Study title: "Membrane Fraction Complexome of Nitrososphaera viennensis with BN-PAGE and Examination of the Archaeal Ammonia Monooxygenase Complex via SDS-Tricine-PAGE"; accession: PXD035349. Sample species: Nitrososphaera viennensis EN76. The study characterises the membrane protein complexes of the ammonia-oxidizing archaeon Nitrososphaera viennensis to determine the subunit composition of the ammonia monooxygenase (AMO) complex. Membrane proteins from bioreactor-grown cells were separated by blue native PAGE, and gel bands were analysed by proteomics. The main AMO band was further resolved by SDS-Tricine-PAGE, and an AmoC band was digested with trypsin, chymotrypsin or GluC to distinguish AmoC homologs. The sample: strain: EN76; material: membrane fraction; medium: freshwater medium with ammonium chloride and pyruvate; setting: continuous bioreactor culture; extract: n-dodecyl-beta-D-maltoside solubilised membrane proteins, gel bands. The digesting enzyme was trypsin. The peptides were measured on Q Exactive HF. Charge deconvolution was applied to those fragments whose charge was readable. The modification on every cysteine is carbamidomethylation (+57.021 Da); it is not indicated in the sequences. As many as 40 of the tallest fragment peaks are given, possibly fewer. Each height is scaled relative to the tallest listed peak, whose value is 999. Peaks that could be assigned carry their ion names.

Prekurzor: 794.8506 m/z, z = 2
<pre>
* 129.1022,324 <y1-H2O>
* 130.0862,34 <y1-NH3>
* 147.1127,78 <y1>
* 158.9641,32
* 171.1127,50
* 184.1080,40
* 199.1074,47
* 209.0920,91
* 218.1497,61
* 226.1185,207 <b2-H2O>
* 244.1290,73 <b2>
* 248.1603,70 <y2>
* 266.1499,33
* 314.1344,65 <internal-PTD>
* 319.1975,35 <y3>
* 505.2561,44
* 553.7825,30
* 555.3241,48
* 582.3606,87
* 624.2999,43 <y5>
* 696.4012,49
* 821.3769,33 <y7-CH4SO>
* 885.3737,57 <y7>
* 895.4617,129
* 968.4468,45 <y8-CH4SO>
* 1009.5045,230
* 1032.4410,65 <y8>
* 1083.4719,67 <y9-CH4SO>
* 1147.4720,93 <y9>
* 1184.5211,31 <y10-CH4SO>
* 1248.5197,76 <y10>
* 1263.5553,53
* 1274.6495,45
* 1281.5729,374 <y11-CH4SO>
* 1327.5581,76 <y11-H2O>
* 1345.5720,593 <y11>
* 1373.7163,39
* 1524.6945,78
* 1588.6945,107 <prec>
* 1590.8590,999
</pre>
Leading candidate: DKPTDFNM(+15.99)SW(+31.99)ATK, 0.90
Explained intensity: 54%; Bond coverage: 9 of 12; Source protein: Putative streptogramin lyase (NVIE_003330, A0A060HCR5); Species: Nitrososphaera viennensis; Residues whose order the peaks leave open: D1-K2, N7-M8, S9-W10